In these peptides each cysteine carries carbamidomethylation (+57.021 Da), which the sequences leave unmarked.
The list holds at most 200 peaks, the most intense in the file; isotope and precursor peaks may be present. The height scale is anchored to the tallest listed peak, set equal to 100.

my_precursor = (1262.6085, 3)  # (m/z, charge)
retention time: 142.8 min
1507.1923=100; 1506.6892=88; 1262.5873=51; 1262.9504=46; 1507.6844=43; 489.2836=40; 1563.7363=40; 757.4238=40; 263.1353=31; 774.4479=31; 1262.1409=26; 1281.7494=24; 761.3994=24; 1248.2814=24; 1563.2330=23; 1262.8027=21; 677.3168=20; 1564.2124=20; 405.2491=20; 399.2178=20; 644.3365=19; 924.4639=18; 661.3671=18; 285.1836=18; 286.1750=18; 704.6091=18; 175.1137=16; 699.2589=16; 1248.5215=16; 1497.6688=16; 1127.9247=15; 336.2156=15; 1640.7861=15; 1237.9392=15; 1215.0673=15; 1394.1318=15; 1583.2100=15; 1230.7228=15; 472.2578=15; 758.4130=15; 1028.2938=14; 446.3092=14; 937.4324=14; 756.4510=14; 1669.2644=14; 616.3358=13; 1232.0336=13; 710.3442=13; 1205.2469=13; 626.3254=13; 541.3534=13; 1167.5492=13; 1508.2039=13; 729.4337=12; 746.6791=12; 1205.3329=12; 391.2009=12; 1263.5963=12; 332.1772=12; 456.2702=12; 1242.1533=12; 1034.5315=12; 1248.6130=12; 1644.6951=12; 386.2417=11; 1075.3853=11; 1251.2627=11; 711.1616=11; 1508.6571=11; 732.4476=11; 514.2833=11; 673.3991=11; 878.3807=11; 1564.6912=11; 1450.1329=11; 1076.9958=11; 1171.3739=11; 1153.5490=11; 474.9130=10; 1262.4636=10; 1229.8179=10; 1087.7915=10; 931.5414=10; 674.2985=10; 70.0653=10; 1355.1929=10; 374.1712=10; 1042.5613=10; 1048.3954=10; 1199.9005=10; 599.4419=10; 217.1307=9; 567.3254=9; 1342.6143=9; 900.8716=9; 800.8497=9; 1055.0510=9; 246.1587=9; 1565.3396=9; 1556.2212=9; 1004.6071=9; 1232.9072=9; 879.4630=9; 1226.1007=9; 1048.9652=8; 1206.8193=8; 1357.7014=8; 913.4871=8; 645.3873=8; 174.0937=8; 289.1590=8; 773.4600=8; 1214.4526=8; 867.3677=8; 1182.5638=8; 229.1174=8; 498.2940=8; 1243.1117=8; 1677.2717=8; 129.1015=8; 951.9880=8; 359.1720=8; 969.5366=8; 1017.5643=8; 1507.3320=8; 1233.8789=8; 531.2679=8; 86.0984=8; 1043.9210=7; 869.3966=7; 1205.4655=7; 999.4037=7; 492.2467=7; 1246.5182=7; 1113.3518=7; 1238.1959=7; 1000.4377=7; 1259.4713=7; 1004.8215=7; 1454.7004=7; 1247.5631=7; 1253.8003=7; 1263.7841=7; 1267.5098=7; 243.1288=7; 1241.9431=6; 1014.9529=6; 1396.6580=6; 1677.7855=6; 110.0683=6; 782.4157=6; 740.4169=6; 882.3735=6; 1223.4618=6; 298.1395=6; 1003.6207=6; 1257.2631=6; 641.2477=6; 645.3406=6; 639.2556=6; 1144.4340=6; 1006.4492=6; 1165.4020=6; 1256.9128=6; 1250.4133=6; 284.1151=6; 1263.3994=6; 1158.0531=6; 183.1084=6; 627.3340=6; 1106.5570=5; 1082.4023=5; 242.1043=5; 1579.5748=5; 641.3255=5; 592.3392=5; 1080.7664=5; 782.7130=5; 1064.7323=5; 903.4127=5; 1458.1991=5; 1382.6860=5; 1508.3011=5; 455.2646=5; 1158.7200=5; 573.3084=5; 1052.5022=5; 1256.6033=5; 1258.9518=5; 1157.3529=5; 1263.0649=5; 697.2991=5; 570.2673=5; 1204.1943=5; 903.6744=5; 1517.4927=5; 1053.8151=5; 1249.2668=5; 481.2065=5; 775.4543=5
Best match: TALFGK(carb)LPEDEIDSVVGVVENFEDHVPEWMANR 30%
Precursor neutral mass: 3784.804 Da
What each peak is: 289.16 is y2; 677.32 is y5; 903.41 is y7; 570.27 is y9^2; 1644.70 is y13; 1014.95 is y17^2; 1215.07 is y21^2; 1506.69 is y26^2; 1563.23 is y27^2; 1677.27 is y29^2; 1167.55 is y30^3; 1205.25 is y31^3; 286.18 is b3; 661.37 is b6; 774.45 is b7; 1357.70 is b12; 879.46 is b16^2; 878.38 is y14-18^2; 1006.45 is y17-17^2; 1497.67 is y26-18^2; 472.26 is b5-18; 644.34 is b6-17; 756.45 is b7-18; 757.42 is b7-17; 1454.70 is b13-18; 1640.79 is b15-18; 1256.60 is p-18^3; 1256.91 is p-17^3; 481.21 is int EDHV; 489.28 is int LFGK(carb); 70.07 is imm P; 86.10 is imm L/I; 645.34 is b6-17 13C; 775.45 is b7 13C; 1507.19 is y26^2 13C; 1507.68 is y26^2 13C2; 1563.74 is y27^2 13C; 1677.79 is y29^2 13C

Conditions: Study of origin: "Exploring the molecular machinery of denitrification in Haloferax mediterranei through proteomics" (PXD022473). The sample was sourced from Haloferax mediterranei ATCC 33500. Sample conditions: strain: R-4 (ATCC 33500); material: membrane fraction (detergent micelles); genotype: wild type; treatment: anaerobic with 50 mM nitrate (denitrifying); time: 6 days anaerobic incubation; medium: 20% salt water with 0.5% yeast extract; extract: Triton X-100 solubilised membrane proteins; method: reversed-phase peptide LC, positive ESI QTOF, Auto MS/MS. Proteolysis was carried out with trypsin. Precursors were fragmented using CID.